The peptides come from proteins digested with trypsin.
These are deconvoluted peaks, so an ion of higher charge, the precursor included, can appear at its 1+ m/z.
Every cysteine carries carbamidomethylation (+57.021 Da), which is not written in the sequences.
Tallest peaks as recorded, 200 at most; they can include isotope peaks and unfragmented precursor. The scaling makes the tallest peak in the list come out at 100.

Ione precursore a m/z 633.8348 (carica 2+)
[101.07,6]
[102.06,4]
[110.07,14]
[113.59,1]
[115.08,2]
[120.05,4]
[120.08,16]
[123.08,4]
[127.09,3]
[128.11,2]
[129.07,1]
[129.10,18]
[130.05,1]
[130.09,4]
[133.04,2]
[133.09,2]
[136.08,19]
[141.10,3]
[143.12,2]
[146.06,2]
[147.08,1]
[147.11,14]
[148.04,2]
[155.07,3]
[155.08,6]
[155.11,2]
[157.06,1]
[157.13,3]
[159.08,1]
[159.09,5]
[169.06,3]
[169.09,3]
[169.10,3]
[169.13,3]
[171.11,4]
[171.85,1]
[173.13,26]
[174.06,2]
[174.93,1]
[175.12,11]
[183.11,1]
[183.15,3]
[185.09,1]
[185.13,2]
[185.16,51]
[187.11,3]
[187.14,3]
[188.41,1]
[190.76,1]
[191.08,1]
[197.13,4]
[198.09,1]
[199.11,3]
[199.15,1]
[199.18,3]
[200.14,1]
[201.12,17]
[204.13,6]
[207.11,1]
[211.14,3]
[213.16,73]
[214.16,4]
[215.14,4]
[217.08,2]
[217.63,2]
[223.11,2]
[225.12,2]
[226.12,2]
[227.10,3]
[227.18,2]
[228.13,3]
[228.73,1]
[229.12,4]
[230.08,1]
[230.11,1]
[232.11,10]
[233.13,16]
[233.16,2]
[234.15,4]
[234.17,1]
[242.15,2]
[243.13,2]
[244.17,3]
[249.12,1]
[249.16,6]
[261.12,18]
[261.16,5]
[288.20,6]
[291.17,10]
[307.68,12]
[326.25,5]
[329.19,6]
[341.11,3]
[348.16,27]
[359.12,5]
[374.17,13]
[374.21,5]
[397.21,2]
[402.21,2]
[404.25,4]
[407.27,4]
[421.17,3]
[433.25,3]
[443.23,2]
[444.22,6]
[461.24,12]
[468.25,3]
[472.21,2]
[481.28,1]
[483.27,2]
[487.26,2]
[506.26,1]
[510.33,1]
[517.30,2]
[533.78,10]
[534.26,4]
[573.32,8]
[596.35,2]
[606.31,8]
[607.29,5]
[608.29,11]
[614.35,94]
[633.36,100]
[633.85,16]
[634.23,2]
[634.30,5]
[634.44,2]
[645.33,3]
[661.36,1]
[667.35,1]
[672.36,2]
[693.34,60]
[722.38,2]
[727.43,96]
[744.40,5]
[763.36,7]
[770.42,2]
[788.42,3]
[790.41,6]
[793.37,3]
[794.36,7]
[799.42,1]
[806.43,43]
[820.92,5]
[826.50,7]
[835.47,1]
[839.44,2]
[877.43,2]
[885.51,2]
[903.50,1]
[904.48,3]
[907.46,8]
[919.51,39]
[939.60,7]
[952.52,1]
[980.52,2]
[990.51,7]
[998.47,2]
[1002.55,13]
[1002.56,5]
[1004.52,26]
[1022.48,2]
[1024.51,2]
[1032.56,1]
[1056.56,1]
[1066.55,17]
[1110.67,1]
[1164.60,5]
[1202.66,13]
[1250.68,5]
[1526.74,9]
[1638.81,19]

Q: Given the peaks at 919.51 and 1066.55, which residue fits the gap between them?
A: gap=147.04; residue=methionine (M) with oxidation; residue mass=147.04

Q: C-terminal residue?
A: Lysine, i.e. K.

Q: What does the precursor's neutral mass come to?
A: 1265.655 Da, from (m/z − 1.00728) × 2.

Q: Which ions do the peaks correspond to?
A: 147.11: y1 +K; 204.13: y2 +G; 291.17: y3 +S; 404.25: y4 +I; 606.31: y6 +SD; 693.34: y7 +S; 806.43: y8 +I; 919.51: y9 +L; 1066.55: y10 +M[+15.9949]; 533.78: y10++; 201.12: b2 +SL; 348.16: b3 +M[+15.9949]; 461.24: b4 +L; 661.36: b6 +IS; 129.10: y1-H2O; 130.09: y1-NH3; 187.11: y2-NH3; 788.42: y8-H2O; 1002.55: y10-CH4SO; 183.11: b2-H2O; 443.23: b4-H2O; 510.33: b5-CH4SO; 799.42: b8-CH4SO; 1056.56: b11-CH4SO; 173.13: a2; 433.25: a4; 374.21: internal LM[+15.9949]L

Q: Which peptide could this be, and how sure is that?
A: SLM[+15.9949]LISSDISGK (confidence 0.99)